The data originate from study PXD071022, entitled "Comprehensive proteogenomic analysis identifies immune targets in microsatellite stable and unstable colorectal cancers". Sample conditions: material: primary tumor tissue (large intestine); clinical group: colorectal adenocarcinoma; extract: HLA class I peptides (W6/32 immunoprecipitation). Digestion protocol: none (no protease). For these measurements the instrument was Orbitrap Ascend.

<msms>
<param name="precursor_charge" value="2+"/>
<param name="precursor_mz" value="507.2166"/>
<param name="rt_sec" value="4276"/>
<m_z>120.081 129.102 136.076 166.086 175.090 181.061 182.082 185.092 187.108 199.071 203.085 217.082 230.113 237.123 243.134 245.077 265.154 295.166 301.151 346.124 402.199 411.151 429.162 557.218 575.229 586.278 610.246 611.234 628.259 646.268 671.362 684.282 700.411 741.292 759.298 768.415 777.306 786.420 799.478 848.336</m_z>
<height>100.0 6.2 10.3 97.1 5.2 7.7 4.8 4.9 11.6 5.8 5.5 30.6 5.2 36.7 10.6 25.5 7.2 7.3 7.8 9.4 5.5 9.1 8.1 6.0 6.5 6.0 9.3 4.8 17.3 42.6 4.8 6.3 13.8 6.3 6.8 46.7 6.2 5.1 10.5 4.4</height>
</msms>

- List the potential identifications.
  DETTQAMAF
Probability: 0.99

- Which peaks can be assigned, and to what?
  120.081,imm(F)
166.086,y1
646.268,b6
237.123,y2
217.082,a2
245.077,b2
628.259,b6-H2O
346.124,b3
429.162,b4-H2O
301.151,int TQA
759.298,b7-H2O
575.229,b5
777.306,b7
557.218,b5-H2O
203.085,int AM
402.199,int TTQA
230.113,int TQ
175.090,int AM-CO

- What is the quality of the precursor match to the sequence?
  Taking 507.2159 as the calculated m/z, the error equals +1.5 ppm.

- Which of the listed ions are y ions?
  y1 and y2.

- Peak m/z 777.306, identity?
  The ion observed at m/z 777.306 is b7. It represents the first 7 residues (DETTQAM), charge 1+.